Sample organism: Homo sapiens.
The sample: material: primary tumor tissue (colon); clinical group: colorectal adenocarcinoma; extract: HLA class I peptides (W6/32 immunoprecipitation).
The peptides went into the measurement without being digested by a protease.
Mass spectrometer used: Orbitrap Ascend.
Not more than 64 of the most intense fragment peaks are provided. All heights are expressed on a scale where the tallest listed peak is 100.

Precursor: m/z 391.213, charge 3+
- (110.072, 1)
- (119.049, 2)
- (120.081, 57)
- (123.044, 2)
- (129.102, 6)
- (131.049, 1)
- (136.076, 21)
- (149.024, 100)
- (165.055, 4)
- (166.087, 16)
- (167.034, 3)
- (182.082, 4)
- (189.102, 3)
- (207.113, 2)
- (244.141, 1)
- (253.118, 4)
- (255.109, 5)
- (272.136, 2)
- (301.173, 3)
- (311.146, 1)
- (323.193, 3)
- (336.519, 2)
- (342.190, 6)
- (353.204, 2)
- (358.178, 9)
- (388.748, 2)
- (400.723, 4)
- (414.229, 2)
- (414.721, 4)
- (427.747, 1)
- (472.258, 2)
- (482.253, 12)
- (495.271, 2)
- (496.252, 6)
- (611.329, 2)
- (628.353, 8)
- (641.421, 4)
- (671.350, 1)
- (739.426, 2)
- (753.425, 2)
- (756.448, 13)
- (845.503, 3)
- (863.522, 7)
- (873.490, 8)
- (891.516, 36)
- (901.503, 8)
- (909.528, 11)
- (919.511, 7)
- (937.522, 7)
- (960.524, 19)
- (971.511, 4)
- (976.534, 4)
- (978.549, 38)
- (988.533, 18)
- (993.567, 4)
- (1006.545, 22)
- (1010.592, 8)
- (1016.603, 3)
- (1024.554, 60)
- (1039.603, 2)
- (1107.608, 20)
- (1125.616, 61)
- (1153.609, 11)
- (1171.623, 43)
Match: DRISRKYSF [99%]
Elemental formula: C52H82N16O15 | Calculated mass: 1170.6146 Da | Backbone bonds with an ion: 5 of 8 | Protein's organism: Homo sapiens | Residues the ladder does not order: D1-R2, I3-R5
Annotation: y1 (166.087), y2 (253.118), b2 (272.136), b5 (628.353), b6 (756.448), b7 (919.511), b8 (1006.545), b2-NH3 (255.109), b5-NH3 (611.329), b6-NH3 (739.426), b7-H2O (901.503), b8-H2O (988.533), a2 (244.141), a7 (891.516), a8 (978.549), prec (1171.623), immonium F (120.081), immonium Y (136.076)